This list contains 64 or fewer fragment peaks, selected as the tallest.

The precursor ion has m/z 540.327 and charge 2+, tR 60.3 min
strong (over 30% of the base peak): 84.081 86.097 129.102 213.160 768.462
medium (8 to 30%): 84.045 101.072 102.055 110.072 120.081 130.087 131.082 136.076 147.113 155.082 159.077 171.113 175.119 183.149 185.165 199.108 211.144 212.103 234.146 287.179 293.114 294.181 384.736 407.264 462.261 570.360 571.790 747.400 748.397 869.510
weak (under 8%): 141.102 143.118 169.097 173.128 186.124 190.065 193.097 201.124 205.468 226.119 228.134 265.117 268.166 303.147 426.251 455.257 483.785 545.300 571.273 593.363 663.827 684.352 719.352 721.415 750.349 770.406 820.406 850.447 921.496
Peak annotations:
84.045,Imm-Q-NH3
84.081,Imm-K-NH3
86.097,Imm-L/I
101.072,Imm-Q
129.102,y1-H2O
130.087,y1-NH3
147.113,y1
183.149,a2
211.144,b2
294.181,b3-H2O
384.736,y7^2+
426.251,y8-H2O^2+
483.785,y9^2+
570.360,y5
768.462,y7
869.510,y8
Peptide: LPTPTPQVVK
Confidence in the match: 0.99
Other candidates: none in contention
Molecular formula: C50H86N12O14; From protein: Isoform 4 of Microtubule-associated protein 4 (MAP4, P27816-4); Location: 50-59; Species: Homo sapiens; Precursor neutral mass: 1078.639 Da

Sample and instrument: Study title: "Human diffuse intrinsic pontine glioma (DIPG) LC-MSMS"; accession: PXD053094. The sample comes from Homo sapiens. Sample conditions: material: anti-Flag immunoprecipitate from whole-cell lysate; extract: Flag affinity pull-down, SDS-PAGE gel bands. Proteolysis was carried out with trypsin. The instrument was Q Exactive HF, and the fragmentation method was HCD.